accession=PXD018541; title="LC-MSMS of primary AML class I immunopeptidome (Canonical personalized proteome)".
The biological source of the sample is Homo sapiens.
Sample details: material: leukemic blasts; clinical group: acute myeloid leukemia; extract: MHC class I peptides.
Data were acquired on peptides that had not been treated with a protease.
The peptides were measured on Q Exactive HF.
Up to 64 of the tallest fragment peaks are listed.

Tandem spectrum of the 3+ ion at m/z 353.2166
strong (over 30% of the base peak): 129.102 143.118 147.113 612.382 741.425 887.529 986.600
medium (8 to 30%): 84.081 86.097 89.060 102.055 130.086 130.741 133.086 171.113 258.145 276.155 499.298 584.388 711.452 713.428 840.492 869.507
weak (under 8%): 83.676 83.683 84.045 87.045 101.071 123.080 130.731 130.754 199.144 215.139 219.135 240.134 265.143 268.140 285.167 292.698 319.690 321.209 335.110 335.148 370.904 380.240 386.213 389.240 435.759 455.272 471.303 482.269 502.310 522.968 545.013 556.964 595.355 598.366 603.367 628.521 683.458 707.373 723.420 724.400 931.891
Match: AVQRTLLEK
Posterior probability: 99%
Close rivals: none close
Theoretical neutral mass: 1056.6291 Da
Mass error: -1.1 ppm
Explained intensity: 65%
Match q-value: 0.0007
Organism: Homo sapiens
Order not shown by the fragments: T5-L6
Explained peaks:
84.05  immonium E-H2O
84.08  immonium K-NH3
86.10  immonium L/I
101.07  immonium Q
102.06  immonium E
129.10  y1-H2O
130.09  y1-NH3
143.12  a2
147.11  y1
171.11  b2
215.14  internal TL
219.14  b4-H2O^2
258.15  y2-H2O
276.16  y2
285.17  internal QR
380.24  y6^2
386.21  internal QRT
389.24  y3
435.76  y7-NH3^2
455.27  b4
499.30  internal QRTL
603.37  y5
887.53  y7
986.60  y8